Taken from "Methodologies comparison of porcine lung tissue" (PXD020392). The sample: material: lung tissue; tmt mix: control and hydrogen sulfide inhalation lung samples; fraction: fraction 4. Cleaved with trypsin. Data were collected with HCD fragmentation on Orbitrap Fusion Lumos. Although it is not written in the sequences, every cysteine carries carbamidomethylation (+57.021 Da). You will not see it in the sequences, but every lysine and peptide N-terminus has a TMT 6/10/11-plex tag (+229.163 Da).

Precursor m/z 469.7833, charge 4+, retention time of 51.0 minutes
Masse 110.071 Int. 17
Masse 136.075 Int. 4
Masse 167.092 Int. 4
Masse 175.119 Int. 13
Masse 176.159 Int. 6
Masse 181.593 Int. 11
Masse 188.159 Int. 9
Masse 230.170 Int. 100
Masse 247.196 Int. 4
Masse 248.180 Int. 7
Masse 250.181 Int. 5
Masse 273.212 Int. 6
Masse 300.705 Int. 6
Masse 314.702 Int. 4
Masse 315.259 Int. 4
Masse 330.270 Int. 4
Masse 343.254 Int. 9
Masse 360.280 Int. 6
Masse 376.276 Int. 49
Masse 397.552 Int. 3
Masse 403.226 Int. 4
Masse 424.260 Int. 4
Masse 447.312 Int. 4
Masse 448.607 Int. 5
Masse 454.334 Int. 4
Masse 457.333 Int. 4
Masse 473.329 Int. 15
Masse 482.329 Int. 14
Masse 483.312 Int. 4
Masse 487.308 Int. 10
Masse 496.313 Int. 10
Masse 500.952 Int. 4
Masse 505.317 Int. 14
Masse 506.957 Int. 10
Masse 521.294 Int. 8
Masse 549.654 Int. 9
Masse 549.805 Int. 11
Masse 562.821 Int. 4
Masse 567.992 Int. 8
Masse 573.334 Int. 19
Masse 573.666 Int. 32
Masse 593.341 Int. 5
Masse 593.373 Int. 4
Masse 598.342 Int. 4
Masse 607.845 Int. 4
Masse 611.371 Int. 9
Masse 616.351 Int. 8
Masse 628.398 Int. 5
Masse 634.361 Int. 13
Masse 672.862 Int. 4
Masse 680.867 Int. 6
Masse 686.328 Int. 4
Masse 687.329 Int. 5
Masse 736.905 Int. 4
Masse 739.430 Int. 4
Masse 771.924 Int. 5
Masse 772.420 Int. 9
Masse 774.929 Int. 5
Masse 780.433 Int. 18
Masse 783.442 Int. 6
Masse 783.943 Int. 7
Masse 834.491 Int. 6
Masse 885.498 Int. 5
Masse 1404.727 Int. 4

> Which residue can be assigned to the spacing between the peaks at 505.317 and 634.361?
Gap: 129.044 | Match: glutamate (E) | Residue mass: 129.043

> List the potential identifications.
- LREQEKEEK, probability 99%

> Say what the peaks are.
- tag ion, 230.170
- b2^2+, 250.181
- b3^2+, 314.702
- a1, 315.259
- b1, 343.254
- y1, 376.276
- b2-NH3, 482.329
- y2-H2O, 487.308
- y4^2+, 496.313
- b8^3+, 500.952
- y2, 505.317
- b3-NH3, 611.371
- y3-H2O, 616.351
- b3, 628.398
- y3, 634.361
- y7-NH3^2+, 680.867
- b4-NH3, 739.430
- b5, 885.498

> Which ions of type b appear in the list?
b1, b2, b3, b5 and b8.

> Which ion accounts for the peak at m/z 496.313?
mz=496.313; ion=y4^2+; description=the last 4 residues (KEEK), charge 2+